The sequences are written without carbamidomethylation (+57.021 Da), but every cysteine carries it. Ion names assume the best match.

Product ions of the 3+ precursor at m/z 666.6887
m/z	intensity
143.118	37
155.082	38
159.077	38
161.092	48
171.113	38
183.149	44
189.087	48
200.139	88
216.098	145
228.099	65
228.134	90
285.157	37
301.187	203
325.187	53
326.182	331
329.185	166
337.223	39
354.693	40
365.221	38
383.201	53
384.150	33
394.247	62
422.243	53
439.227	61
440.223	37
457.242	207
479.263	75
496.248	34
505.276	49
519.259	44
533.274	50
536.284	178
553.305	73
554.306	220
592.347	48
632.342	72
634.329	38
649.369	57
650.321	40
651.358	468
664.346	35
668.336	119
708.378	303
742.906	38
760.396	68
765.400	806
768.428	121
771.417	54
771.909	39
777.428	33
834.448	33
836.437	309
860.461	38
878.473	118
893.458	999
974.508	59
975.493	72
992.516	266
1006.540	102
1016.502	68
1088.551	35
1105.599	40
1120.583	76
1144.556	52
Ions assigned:
554.31	y5+
651.36	y6+ +P
326.18	y6++
708.38	y7+ +G
354.69	y7++
383.20	y8++ +G
836.44	y9+ +A
893.46	y10+ +G
1006.54	y11+ +I
1120.58	y12+ +N
742.91	y16++
771.42	y17++ +G
159.08	b2+ +TG
216.10	b3+ +G
329.19	b4+ +I
457.24	b5+ +Q
668.34	b8+ +GPG
878.47	b10+ +PI
992.52	b11+ +N
1105.60	b12+ +I
634.33	y6-NH3+
439.23	b5-H2O+
496.25	b6-H2O+
650.32	b8-H2O+
860.46	b10-H2O+
974.51	b11-H2O+
975.49	b11-NH3+
301.19	a4+
143.12	GI-CO internal
155.08	GP internal
171.11	GI internal
200.14	IN-CO internal
228.13	IN internal
285.16	NIG internal
325.19	PIN internal
365.22	PGPI internal
479.26	PGPIN internal
592.35	PGPINI internal
First choice: TGGIQGPGPINIGAGGPPQGPR
Confidence: confident
Modified residues: none
Mass error: -0.0 ppm
Intensity explained: 70%
From protein: Cleavage stimulation factor subunit 2 tau variant (CSTF2T, Q9H0L4)
Residues: 472-493
Organism: Homo sapiens
Observed mass: 1997.044 Da

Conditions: Organism(s): Homo sapiens. Note that fragmentation was by HCD.